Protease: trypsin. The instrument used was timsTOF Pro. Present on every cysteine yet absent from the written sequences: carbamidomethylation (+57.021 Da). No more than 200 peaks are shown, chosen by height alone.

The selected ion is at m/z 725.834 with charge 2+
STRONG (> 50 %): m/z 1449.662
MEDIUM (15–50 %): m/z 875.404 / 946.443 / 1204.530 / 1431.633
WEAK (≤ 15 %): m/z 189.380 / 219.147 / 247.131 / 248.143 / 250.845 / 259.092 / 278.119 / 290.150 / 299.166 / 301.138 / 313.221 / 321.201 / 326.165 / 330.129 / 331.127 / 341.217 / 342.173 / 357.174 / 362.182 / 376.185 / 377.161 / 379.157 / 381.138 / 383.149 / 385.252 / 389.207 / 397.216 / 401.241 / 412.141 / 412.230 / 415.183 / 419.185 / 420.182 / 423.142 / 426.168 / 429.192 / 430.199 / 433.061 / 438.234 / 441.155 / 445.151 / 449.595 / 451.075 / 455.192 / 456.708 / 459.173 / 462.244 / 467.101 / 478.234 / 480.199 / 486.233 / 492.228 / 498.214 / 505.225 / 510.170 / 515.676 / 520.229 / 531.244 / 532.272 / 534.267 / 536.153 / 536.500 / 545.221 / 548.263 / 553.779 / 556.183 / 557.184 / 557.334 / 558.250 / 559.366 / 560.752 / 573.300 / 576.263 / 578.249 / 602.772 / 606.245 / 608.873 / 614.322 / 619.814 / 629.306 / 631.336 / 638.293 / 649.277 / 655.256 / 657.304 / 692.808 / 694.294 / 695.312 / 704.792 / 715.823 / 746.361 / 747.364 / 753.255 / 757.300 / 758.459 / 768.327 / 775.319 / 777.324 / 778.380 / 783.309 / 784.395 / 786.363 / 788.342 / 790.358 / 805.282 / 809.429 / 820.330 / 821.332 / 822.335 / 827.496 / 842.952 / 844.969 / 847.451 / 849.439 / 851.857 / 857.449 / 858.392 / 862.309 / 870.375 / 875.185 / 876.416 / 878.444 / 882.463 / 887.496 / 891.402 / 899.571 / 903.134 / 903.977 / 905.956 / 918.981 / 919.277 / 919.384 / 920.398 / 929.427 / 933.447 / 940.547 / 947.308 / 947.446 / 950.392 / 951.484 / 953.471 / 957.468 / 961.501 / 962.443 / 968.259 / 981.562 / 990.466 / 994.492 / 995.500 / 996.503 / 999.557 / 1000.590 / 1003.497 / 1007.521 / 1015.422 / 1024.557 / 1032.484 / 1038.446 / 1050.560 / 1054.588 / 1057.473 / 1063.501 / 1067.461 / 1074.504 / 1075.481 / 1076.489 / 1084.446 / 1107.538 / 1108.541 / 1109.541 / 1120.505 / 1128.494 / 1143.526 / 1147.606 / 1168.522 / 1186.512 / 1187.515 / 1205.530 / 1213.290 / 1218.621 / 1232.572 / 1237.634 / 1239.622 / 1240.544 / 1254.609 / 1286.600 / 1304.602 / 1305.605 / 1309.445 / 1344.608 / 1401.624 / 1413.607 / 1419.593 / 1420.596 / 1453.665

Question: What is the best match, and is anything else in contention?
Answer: FVEEAEDVLEDR
Estimated probability: 99%

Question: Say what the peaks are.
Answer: 419.19 y3 +EDR, 532.27 y4 +L, 631.34 y5 +V, 746.36 y6 +D, 875.40 y7 +E, 946.44 y8 +A, 1075.48 y9 +E, 1204.53 y10 +E, 602.77 y10^2, 376.19 b3 +FVE, 505.23 b4 +E, 576.26 b5 +A, 820.33 b7 +ED, 1032.48 b9 +VL, 1057.47 y9-H2O, 1186.51 y10-H2O, 558.25 b5-H2O, 219.15 a2, 330.13 EEA internal, 429.19 VEEA internal, 445.15 EAED internal, 747.36 y6+i, 821.33 b7+i, 822.34 b7+2i, 947.45 y8+i, 1076.49 y9+i, 1187.52 y10-H2O+i, 1205.53 y10+i

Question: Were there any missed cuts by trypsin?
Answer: No.

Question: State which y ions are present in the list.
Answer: y3, y4, y5, y6, y7, y8, y9 and y10.

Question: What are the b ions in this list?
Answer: b3, b4, b5, b7 and b9.